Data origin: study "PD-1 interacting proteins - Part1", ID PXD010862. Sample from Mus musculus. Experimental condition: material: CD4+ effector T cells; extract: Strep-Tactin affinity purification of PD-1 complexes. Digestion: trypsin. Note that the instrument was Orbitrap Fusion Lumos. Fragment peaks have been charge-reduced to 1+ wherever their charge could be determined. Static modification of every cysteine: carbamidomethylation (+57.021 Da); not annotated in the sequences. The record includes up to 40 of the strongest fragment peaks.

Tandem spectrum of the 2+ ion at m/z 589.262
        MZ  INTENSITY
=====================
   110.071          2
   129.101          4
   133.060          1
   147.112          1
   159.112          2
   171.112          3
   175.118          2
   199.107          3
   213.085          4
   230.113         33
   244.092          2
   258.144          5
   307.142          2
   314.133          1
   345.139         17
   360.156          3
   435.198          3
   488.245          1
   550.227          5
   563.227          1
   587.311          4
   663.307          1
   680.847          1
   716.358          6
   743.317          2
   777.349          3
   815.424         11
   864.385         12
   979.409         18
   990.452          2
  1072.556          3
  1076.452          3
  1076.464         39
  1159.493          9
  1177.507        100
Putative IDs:
* TPDSNLDQCK	0.99
Chemical formula: C46H76N14O20S; Matched intensity: 64%; Backbone bonds with an ion: 9 of 9; Species: Mus musculus; Precursor neutral mass: 1176.509 Da
Annotation: y1-H2O+ (129.101) | y1+ (147.112) | a2+ (171.112) | b2+ (199.107) | y2+ (307.142) | b3+ (314.133) | y3+ (435.198) | y4+ (550.227) | y5+ (663.307) | b7+ (743.317) | y6+ (777.349) | y7+ (864.385) | y8+ (979.409) | y9+ (1076.464) | parent+ (1177.507)